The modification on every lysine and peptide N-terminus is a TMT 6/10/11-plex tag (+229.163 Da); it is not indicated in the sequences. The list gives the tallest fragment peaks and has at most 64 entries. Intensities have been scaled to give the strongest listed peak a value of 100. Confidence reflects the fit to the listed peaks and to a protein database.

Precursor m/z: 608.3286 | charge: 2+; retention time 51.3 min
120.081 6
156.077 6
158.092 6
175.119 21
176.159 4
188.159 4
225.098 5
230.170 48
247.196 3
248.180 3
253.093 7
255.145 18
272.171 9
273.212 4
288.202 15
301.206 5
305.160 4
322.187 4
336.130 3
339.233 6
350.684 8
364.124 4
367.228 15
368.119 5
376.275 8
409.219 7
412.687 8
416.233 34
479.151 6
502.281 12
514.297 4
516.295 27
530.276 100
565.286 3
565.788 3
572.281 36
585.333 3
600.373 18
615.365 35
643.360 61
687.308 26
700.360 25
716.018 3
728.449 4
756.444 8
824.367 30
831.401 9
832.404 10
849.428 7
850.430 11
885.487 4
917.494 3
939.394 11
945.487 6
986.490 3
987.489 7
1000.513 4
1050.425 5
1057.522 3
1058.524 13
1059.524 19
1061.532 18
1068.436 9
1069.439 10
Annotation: 230.170 -> intact tag, 516.295 -> y4, 700.360 -> b4, 175.119 -> y1, 255.145 -> y2-NH3, 367.228 -> b1, 832.404 -> y7-NH3, 272.171 -> y2, 831.401 -> b5, 350.684 -> b4^2, 849.428 -> y7, 339.233 -> a1, 120.081 -> F immonium, 158.092 -> y1-NH3, 514.297 -> b2, 585.333 -> b3
Top candidate: HFADMLPR [very strong]
Modifications: only the fixed ones
Chemical formula: C52[13C]4H87N14[15N]O13S
Precursor error: -0.5 ppm
Intensity explained: 27%
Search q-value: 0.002
Protein: FI07923p (Karybeta3, Q9VN44)
Observed mass: 1214.643 Da
Residues whose order the peaks leave open: none

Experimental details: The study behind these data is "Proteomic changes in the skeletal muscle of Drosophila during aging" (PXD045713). Source species: Drosophila melanogaster. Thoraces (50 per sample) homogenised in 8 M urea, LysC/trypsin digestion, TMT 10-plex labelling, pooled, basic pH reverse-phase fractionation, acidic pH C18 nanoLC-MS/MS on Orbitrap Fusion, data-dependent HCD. Sample details: run type: fraction series; strain: w1118; material: thorax (skeletal muscle), male; mixed conditions: age 1 week and 8 weeks; fraction: 2. Digestion protease: trypsin. Acquired on Orbitrap Fusion with HCD.